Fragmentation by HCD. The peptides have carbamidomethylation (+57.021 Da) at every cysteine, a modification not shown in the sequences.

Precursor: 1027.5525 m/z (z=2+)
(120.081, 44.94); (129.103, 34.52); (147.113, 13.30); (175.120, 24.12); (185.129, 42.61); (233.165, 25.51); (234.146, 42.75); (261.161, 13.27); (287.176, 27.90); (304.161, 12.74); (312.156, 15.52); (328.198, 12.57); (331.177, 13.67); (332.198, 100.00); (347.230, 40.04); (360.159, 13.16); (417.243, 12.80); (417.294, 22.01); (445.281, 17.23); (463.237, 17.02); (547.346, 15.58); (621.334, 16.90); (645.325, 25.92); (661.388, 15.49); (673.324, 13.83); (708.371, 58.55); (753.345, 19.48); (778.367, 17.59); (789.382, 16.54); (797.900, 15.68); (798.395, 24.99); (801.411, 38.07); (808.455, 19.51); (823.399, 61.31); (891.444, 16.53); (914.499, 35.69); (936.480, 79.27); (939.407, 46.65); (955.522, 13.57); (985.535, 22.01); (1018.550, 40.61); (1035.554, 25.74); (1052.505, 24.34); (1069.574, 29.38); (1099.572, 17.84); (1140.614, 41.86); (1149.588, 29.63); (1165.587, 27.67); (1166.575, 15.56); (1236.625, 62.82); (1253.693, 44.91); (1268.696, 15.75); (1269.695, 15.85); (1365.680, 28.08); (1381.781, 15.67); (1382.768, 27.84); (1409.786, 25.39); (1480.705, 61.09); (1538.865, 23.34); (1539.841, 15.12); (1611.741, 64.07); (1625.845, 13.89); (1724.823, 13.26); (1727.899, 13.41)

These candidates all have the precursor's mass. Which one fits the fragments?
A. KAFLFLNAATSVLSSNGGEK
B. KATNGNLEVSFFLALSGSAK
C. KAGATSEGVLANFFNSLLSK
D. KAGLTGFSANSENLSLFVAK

C, which is KAGATSEGVLANFFNSLLSK. Per candidate, the matched b and y ions number 3 for A, 1 for B, 19 for C and 1 for D.

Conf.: very high
Peak assignments:
- 120.081: immonium F
- 129.103: y1-H2O
- 147.113: y1
- 234.146: y2
- 328.198: b4
- 347.230: y3
- 547.346: y5
- 645.325: b7
- 661.388: y6
- 789.382: b16-NH3++
- 797.900: b16++
- 798.395: b16++ M+1
- 801.411: b9
- 808.455: y7
- 914.499: b10
- 955.522: y8
- 985.535: b11
- 1018.550: precursor-H2O++
- 1069.574: y9
- 1099.572: b12
- 1140.614: y10
- 1253.693: y11
- 1409.786: y13
- 1625.845: y15